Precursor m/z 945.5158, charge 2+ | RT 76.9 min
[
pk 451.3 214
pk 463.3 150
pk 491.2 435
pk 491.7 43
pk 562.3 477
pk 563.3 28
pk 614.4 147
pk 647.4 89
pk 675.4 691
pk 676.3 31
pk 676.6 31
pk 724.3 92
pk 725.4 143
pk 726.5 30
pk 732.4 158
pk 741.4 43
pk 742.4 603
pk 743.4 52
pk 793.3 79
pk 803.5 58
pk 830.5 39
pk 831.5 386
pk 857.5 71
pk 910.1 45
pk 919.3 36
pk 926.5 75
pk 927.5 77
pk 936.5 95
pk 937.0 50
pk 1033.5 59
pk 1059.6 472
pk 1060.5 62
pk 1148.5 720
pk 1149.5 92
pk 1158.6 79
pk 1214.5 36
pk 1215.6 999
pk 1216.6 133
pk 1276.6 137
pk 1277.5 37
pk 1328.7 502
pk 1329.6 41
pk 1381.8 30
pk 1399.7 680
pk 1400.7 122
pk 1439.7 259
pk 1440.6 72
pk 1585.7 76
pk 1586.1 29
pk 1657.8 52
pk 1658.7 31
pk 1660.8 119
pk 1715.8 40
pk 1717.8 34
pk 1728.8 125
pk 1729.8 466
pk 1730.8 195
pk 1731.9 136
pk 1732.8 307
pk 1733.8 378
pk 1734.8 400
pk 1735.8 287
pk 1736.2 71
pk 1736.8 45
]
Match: [+304.2071]-WAIGVDSDQYK[+304.2071]
Probability: 99%
Runners-up: n/a
Modified residues: a TMTpro tag on the N-terminus and a TMTpro tag on K11
Precursor error: -0.5 ppm
Share of listed intensity explained: 73%
Bond coverage: 9 of 10
Identified fragments:
[
pk 451.3 214 [y1]
pk 463.3 150 [a1]
pk 491.2 435 [b1]
pk 491.7 43 [unassigned]
pk 562.3 477 [b2]
pk 563.3 28 [b2 13C]
pk 614.4 147 [y2]
pk 647.4 89 [a3]
pk 675.4 691 [b3]
pk 676.3 31 [b3 13C]
pk 676.6 31 [unassigned]
pk 724.3 92 [y3-H2O]
pk 725.4 143 [y3-NH3]
pk 726.5 30 [y3-NH3 13C]
pk 732.4 158 [b4]
pk 741.4 43 [unassigned]
pk 742.4 603 [y3]
pk 743.4 52 [y3 13C]
pk 793.3 79 [unassigned]
pk 803.5 58 [a5]
pk 830.5 39 [unassigned]
pk 831.5 386 [b5]
pk 857.5 71 [y4]
pk 910.1 45 [unassigned]
pk 919.3 36 [unassigned]
pk 926.5 75 [y5-H2O]
pk 927.5 77 [y5-NH3]
pk 936.5 95 [p-H2O^2]
pk 937.0 50 [unassigned]
pk 1033.5 59 [b7]
pk 1059.6 472 [y6]
pk 1060.5 62 [y6 13C]
pk 1148.5 720 [b8]
pk 1149.5 92 [b8 13C]
pk 1158.6 79 [y7]
pk 1214.5 36 [unassigned]
pk 1215.6 999 [y8]
pk 1216.6 133 [y8 13C]
pk 1276.6 137 [b9]
pk 1277.5 37 [b9 13C]
pk 1328.7 502 [y9]
pk 1329.6 41 [y9 13C]
pk 1381.8 30 [y10-H2O]
pk 1399.7 680 [y10]
pk 1400.7 122 [y10 13C]
pk 1439.7 259 [b10]
pk 1440.6 72 [b10 13C]
pk 1585.7 76 [unassigned]
pk 1586.1 29 [unassigned]
pk 1657.8 52 [unassigned]
pk 1658.7 31 [unassigned]
pk 1660.8 119 [unassigned]
pk 1715.8 40 [unassigned]
pk 1717.8 34 [unassigned]
pk 1728.8 125 [unassigned]
pk 1729.8 466 [unassigned]
pk 1730.8 195 [unassigned]
pk 1731.9 136 [unassigned]
pk 1732.8 307 [unassigned]
pk 1733.8 378 [unassigned]
pk 1734.8 400 [unassigned]
pk 1735.8 287 [unassigned]
pk 1736.2 71 [unassigned]
pk 1736.8 45 [unassigned]
]

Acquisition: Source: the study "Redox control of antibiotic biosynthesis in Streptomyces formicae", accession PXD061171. Sampled organism(s): Streptomyces formicae. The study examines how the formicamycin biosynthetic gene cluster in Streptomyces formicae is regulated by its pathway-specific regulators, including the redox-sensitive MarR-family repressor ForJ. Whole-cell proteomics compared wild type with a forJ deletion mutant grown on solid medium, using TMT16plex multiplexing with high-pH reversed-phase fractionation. The sample: material: whole-cell biomass; medium: SFM agar; time: 5 days growth. Digestion enzyme: trypsin. Data were collected with CID fragmentation on Orbitrap Eclipse. Fragment tolerance: 0.5 m/z.